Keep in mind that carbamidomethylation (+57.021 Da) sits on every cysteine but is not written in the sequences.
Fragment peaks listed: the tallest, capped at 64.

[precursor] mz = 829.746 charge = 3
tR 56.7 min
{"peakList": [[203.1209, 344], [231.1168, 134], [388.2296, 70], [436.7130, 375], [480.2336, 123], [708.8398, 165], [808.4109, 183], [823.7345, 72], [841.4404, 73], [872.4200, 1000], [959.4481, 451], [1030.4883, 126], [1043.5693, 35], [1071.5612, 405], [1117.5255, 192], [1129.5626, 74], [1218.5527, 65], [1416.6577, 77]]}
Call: MVEGSRKPSVPTTSASPSANDAAAR
P(correct): 0.90
Elemental formula: C101H171N33O38S | Share of listed intensity explained: 96% | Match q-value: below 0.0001 | Neutral mass: 2486.216 Da
Labelled peaks: 203.1209 a2, 231.1168 b2, 388.2296 y4, 436.7130 y9²⁺, 480.2336 y10²⁺, 708.8398 y15²⁺, 808.4109 b16²⁺, 823.7345 p-H2O³⁺, 872.4200 y9, 959.4481 y10, 1030.4883 y11, 1043.5693 a10, 1071.5612 b10, 1117.5255 y12, 1218.5527 y13, 1416.6577 y15

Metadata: Species of origin: Pseudomonas putida KT2440. Sample details: strain: PaW85 (KT2440 isogenic); material: whole cells; genotype: wild type; medium: M9 glucose + casamino acids; time: mid-log phase. The enzyme used for digestion was trypsin. Which instrument? LTQ Orbitrap XL.